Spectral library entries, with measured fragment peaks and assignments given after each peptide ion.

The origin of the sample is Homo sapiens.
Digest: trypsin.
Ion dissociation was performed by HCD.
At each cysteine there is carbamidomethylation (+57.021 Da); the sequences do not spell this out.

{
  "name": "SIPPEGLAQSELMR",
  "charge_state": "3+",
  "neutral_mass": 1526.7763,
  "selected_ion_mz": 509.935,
  "mz_array": [101.071, 102.055, 120.081, 126.055, 126.898, 129.103, 130.086, 136.076, 143.118, 147.113, 157.134, 158.093, 169.134, 171.076, 173.129, 174.055, 175.119, 185.128, 185.165, 187.144, 190.053, 197.198, 199.107, 199.181, 201.123, 213.160, 215.139, 217.137, 223.107, 229.154, 243.133, 246.181, 247.075, 260.198, 288.204, 297.093, 297.127, 299.135, 306.160, 317.195, 324.155, 358.211, 370.212, 381.176, 394.137, 419.242, 428.249, 466.265, 475.550, 480.157, 494.260, 539.335, 546.281, 548.284, 559.314, 565.298, 581.297, 593.715, 606.829, 615.807, 635.316, 639.317, 640.330, 664.335, 706.381, 714.411, 715.412, 746.348, 763.373, 772.440, 777.432, 817.464, 834.406, 889.413, 1004.522, 1133.557, 1230.617],
  "intensity_array": [20, 6, 69, 4, 4, 32, 7, 62, 19, 36, 9, 6, 7, 6, 100, 4, 30, 11, 58, 20, 27, 5, 7, 8, 33, 37, 15, 6, 5, 7, 6, 29, 8, 6, 17, 5, 38, 6, 20, 6, 6, 18, 6, 7, 8, 30, 7, 6, 6, 6, 32, 7, 8, 10, 7, 27, 6, 6, 8, 8, 51, 40, 6, 83, 8, 10, 27, 7, 10, 6, 7, 9, 8, 6, 6, 8, 6],
  "label": ["immonium Q", "immonium E", "", "", "", "", "", "", "", "", "", "y1-NH3", "", "", "a2", "", "y1", "", "", "", "", "", "", "", "b2", "", "", "", "", "", "", "", "", "", "", "", "", "", "y2", "", "internal PPE", "", "", "internal PPEG", "", "y3", "", "", "", "", "internal PPEGL", "", "", "y4", "", "internal PPEGLA", "b6", "", "", "y11^2+", "y5", "", "", "y12^2+", "", "", "", "y6-NH3", "y6", "", "", "", "y7", "", "y9", "y10", "y11"]
}
Conf.: 99%

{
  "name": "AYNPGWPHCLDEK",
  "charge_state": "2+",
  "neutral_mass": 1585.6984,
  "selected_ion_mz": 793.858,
  "mz_array": [110.072, 120.081, 129.102, 130.087, 133.043, 136.076, 137.104, 137.117, 143.118, 147.113, 155.082, 155.127, 157.133, 159.092, 171.113, 175.119, 185.128, 207.113, 212.103, 215.139, 230.113, 231.098, 235.107, 243.134, 258.145, 266.126, 268.211, 269.124, 272.157, 276.156, 278.115, 313.165, 341.161, 349.151, 380.194, 391.184, 427.211, 455.203, 486.198, 490.208, 493.276, 503.227, 572.311, 575.270, 591.308, 595.319, 619.785, 623.260, 628.781, 661.307, 664.295, 664.823, 665.309, 668.295, 672.276, 673.356, 673.843, 676.808, 689.303, 690.297, 708.405, 733.359, 752.299, 752.859, 753.372, 761.864, 783.872, 784.358, 784.857, 786.380, 801.354, 830.401, 880.399, 888.362, 898.409, 901.457, 924.470, 931.469, 932.461, 959.446, 963.417, 981.504, 1016.427, 1044.543, 1073.489, 1084.480, 1092.465, 1095.529, 1096.526, 1137.558, 1141.510, 1145.466, 1181.600, 1186.574, 1208.627, 1238.564, 1311.560, 1313.572, 1352.598, 1400.604],
  "intensity_array": [11, 8, 10, 5, 4, 27, 4, 7, 6, 11, 4, 11, 7, 15, 5, 6, 9, 39, 9, 4, 4, 5, 31, 4, 16, 5, 4, 6, 4, 17, 8, 6, 14, 15, 10, 5, 4, 4, 5, 5, 4, 6, 4, 5, 5, 39, 50, 12, 3, 5, 15, 4, 5, 5, 10, 8, 4, 10, 8, 4, 4, 4, 7, 7, 5, 8, 4, 3, 16, 4, 13, 26, 8, 4, 100, 4, 4, 10, 9, 6, 12, 5, 5, 6, 14, 12, 6, 9, 15, 4, 12, 5, 4, 7, 5, 53, 5, 5, 4, 4],
  "label": ["immonium H", "", "y1-H2O", "y1-NH3", "immonium C(cam)", "immonium Y", "", "", "", "y1", "internal PG", "", "", "immonium W", "", "", "", "a2", "internal NP", "", "", "", "b2", "", "y2-H2O", "", "", "internal NPG", "", "y2", "internal YN", "", "internal PGW", "b3", "", "y3", "", "internal NPGW", "b5-NH3", "", "", "b5", "", "internal PGWPH", "", "", "y10^2+", "internal PHCLD", "", "a6", "y5", "", "", "y11-NH3^2+", "b6-NH3", "", "", "y11^2+", "b6", "", "", "", "internal PHCLDE", "", "", "", "", "", "precursor-H2O^2+", "", "y6", "", "y7-H2O", "", "y7", "", "", "", "", "", "", "", "", "", "", "y8", "", "", "", "", "y9", "", "", "", "", "y10", "b11", "", "y11", ""]
}
Conf.: 99%